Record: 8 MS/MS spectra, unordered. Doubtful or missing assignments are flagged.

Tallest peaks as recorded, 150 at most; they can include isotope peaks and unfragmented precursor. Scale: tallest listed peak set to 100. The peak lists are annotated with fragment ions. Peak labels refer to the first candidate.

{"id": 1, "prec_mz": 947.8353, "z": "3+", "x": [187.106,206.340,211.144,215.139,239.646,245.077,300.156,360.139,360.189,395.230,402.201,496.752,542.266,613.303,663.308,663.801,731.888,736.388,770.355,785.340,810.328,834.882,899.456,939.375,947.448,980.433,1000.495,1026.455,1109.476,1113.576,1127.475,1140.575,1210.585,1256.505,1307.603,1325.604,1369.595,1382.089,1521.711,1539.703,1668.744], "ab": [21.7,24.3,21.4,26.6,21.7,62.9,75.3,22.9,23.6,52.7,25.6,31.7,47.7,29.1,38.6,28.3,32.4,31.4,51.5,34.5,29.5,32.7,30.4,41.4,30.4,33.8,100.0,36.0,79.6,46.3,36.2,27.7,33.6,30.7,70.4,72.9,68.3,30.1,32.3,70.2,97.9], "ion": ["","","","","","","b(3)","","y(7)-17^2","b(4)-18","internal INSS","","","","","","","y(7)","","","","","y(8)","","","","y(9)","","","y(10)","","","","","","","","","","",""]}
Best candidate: ALDINSSIPLINSLNYLTYLTSNSSK (60%); none of these (40%)

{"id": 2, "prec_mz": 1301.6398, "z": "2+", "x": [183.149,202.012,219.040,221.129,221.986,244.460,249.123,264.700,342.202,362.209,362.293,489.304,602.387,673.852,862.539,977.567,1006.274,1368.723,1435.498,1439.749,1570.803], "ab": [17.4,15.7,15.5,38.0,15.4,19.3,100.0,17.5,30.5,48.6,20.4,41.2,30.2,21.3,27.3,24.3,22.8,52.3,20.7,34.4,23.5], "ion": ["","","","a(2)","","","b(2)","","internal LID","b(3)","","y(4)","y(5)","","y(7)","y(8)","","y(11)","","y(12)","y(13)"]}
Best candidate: TFLIDPSEEMANNYDFLLTLQK (90%)
Modified residues: none
Precursor mass error: -0.8 ppm
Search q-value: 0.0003
Species: Saccharomyces cerevisiae
Order taken from the database: T1-F2, I4-E9, N12-Y14, F16-L17, T19-K22

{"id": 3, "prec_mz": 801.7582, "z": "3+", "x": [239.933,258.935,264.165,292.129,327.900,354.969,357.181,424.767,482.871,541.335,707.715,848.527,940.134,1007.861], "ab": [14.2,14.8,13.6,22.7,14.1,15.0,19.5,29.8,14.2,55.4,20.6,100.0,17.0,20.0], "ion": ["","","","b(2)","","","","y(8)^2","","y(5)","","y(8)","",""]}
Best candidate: YQIPYWFEDSILPPIPPISK (60%); none of these (40%)

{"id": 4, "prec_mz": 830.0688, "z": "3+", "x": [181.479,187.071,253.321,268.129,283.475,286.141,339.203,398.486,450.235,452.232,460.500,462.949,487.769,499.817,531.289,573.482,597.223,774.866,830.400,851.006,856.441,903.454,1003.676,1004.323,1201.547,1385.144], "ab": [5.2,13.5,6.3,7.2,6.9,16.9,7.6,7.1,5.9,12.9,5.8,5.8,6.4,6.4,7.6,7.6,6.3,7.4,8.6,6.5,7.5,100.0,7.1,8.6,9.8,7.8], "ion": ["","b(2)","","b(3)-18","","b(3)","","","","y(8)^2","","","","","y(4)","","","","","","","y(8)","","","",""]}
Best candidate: EGVVTQGSDNNKENIPSSTQQQK (60%); none of these (40%)

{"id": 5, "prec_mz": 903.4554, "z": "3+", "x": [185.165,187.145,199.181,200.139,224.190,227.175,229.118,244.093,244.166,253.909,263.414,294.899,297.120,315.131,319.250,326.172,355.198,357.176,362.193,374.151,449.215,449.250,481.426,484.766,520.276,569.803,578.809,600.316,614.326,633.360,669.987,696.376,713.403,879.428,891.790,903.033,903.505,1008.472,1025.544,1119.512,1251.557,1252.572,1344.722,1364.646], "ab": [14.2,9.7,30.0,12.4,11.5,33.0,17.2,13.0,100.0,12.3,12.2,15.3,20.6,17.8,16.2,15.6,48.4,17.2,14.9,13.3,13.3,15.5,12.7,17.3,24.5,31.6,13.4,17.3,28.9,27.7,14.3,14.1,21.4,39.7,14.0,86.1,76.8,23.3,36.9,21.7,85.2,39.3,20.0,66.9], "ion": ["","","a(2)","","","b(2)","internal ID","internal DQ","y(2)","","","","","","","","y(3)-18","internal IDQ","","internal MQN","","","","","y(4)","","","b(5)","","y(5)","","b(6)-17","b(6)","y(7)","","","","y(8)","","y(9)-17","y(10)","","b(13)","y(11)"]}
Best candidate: LIMQNLTTATSAVIDQEMDLFEPK (90%)
Modified residues: none
Precursor mass error: -0.2 ppm
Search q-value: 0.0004
Species: Saccharomyces cerevisiae
Order taken from the database: M3-N5, T7-V13, D15-Q16, M18-D19, F21-E22, P23-K24

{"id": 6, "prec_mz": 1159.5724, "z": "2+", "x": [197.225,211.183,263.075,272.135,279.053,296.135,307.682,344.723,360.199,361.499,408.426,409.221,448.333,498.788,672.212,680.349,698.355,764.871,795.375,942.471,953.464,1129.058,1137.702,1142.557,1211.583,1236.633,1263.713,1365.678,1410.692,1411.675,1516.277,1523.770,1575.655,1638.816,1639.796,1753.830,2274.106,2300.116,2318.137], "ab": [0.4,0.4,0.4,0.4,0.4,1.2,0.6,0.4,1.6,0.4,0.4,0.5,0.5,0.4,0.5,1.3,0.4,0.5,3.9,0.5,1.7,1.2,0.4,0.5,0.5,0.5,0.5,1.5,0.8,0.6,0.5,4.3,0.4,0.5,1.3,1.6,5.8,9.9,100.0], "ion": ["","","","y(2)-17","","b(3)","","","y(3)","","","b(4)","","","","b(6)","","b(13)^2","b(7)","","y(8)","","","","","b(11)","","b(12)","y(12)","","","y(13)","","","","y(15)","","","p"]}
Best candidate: TGHIRDDISIQEYLTSEANR (90%)
Modified residues: none
Precursor mass error: +0.2 ppm
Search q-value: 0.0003
Species: Saccharomyces cerevisiae
Order taken from the database: T1-H3, S9-Q11, L14-E17, A18-R20

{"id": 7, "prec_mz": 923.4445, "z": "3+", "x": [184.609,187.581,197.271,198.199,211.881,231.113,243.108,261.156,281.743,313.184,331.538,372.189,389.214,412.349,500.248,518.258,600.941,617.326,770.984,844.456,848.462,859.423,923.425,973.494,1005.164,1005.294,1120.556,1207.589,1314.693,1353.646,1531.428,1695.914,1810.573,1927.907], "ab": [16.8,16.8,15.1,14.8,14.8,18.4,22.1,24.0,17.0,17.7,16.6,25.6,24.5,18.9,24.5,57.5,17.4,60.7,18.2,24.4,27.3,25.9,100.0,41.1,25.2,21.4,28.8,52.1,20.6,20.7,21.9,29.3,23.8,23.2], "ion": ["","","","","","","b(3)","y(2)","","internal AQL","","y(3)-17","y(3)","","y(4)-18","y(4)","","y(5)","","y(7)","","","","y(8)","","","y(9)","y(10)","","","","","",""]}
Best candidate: GNAQLDYILEMGQQSFENIVEQNK (90%)
Modified residues: none
Precursor mass error: -0.2 ppm
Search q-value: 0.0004
Species: Saccharomyces cerevisiae
Order taken from the database: G1-A3, Q4-Q14, N18-I19, N23-K24

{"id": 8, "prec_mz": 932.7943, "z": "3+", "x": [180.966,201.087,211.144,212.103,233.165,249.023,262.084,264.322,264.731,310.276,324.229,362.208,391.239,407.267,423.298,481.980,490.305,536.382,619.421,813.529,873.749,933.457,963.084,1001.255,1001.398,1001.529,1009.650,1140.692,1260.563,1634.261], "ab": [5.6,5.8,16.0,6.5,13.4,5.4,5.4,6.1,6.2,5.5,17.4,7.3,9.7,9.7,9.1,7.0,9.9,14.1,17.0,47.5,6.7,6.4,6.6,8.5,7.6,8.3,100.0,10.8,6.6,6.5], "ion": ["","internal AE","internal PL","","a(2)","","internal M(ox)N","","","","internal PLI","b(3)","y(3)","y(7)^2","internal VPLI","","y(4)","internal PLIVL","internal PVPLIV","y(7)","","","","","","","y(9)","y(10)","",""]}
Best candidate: LFTMDAVNAESESM(ox)NMPVPLIVLMK (45%); LFTM(ox)DAVNAESESMNMPVPLIVLMK (40%); none of these (15%)
Species: Saccharomyces cerevisiae

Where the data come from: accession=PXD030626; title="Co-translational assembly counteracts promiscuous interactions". The sample derives from Saccharomyces cerevisiae. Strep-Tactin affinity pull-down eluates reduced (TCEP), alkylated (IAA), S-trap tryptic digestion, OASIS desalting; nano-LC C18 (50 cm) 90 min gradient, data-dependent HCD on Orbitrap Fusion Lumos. Protease used: trypsin. The mass spectrometer was Orbitrap Fusion Lumos. Note that fragments of known charge are reported as if singly charged.